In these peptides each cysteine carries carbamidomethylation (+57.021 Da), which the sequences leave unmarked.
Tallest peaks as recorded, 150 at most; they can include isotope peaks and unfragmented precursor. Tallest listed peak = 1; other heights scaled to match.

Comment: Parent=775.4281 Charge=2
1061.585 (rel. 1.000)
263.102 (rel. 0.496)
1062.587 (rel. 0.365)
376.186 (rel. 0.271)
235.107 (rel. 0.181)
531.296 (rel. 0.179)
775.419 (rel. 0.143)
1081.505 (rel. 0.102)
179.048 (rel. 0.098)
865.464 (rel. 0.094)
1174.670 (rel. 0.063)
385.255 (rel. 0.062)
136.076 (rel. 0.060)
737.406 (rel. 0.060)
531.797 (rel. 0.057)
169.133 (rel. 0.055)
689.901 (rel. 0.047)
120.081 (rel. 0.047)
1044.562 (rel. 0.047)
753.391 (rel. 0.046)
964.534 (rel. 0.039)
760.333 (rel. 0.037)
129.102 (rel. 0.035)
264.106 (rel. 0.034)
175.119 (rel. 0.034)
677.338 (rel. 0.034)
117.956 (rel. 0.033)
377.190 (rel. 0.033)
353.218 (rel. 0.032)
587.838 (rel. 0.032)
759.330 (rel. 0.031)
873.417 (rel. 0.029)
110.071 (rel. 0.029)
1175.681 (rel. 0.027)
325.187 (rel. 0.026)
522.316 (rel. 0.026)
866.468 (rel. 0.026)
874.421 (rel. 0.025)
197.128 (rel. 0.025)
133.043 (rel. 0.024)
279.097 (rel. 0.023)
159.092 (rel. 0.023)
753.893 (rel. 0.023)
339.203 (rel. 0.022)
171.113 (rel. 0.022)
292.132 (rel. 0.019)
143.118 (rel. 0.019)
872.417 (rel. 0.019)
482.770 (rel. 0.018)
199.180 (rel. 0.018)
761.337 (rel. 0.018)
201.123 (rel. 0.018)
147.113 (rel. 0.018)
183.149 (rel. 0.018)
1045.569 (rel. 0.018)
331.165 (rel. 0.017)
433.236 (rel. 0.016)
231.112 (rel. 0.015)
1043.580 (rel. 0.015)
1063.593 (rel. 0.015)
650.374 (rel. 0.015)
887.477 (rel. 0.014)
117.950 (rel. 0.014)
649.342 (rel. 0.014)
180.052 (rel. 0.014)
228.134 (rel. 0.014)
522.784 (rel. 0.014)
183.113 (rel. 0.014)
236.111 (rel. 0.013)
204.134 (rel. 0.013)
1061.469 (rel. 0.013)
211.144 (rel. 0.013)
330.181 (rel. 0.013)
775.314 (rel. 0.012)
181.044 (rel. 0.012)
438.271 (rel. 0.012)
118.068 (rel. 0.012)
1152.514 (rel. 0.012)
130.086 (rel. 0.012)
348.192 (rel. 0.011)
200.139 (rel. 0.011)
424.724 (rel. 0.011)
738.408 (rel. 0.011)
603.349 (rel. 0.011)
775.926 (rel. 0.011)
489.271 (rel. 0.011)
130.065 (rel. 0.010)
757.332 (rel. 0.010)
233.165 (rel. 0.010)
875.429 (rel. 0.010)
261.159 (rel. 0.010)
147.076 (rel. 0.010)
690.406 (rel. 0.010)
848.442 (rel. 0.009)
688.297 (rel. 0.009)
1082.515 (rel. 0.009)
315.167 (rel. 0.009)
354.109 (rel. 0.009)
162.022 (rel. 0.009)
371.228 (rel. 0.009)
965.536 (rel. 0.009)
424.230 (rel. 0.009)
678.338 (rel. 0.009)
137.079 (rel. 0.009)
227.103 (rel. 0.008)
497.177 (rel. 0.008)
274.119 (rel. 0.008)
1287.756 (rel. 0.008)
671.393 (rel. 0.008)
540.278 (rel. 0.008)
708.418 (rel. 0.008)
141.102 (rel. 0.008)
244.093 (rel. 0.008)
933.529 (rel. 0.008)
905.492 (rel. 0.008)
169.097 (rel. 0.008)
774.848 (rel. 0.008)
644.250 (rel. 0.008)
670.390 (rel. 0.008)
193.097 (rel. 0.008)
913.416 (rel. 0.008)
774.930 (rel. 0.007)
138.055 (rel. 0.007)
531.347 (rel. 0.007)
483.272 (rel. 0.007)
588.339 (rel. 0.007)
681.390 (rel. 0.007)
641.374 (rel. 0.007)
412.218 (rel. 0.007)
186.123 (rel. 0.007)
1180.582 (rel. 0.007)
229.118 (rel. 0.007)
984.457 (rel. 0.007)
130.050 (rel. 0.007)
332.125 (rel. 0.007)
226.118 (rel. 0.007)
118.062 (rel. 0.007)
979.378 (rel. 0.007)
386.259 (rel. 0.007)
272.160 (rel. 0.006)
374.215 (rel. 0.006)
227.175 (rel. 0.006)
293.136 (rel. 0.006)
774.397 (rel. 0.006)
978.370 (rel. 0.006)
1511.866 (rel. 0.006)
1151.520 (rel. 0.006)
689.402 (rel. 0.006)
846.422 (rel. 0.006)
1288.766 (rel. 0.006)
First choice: DFLIPVQSQHPIR
Estimated confidence: 99%
Elemental formula: C71H112N20O19; Theoretical neutral mass: 1548.8413 Da; Share of listed intensity explained: 70%; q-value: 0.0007; From protein: Glucose-6-phosphate isomerase (GPI, Q3ZBD7); Species: Bos taurus; Measured neutral mass: 1548.842 Da; Cleavage: one end was not made by the enzyme; Order not shown by the fragments: D1-F2, P11-I12
Explained peaks:
mz,ion
110.071,imm(H)
120.081,imm(F)
169.133,internal-PV-CO
175.119,y1
183.149,internal-IP-CO
197.128,internal-PV
199.180,internal-LI-CO
200.139,internal-VQ-CO
211.144,internal-IP
227.175,internal-LI
228.134,internal-VQ
233.165,internal-FL-CO
235.107,a2
236.111,a2 M+1
261.159,internal-FL
263.102,b2
264.106,b2 M+1
315.167,internal-VQS
325.187,internal-PVQ
348.192,a3
376.186,b3
377.190,b3 M+1
385.255,y3
386.259,y3 M+1
412.218,internal-PVQS
424.230,y7-H2O++
424.724,y7-NH3++
433.236,y7++
438.271,internal-IPVQ
482.770,y8++
483.272,y8++ M+1
489.271,b4
522.316,y4
522.784,y9-NH3++
531.296,y9++
531.797,y9++ M+1
540.278,internal-PVQSQ
587.838,y10++
588.339,y10++ M+1
650.374,y5
677.338,internal-PVQSQH
678.338,internal-PVQSQH M+1
737.406,y6
738.408,y6 M+1
848.442,y7-NH3
865.464,y7
866.468,y7 M+1
964.534,y8
965.536,y8 M+1
1043.580,y9-H2O
1044.562,y9-NH3
1045.569,y9-NH3 M+1
1061.585,y9
1062.587,y9 M+1
1063.593,y9 M+2
1174.670,y10
1175.681,y10 M+1
1287.756,y11
1288.766,y11 M+1

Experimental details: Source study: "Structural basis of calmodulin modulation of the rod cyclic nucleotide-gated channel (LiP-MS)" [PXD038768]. The sample under study is from Bos taurus. Rod outer segments in LiP buffer, calmodulin titration, 5 min proteinase K or water, boiled, deoxycholate, TCEP/iodoacetamide, trypsin/Lys-C, C18 cleanup; Easy-nLC 1200 C18 120 min gradient, Orbitrap Exploris 480, 41-window DIA; pooled DDA for library. Sample details: material: rod outer segment membranes. Digestion of the proteins employed trypsin. MS2 spectra: HCD, acquired on Orbitrap Exploris 480.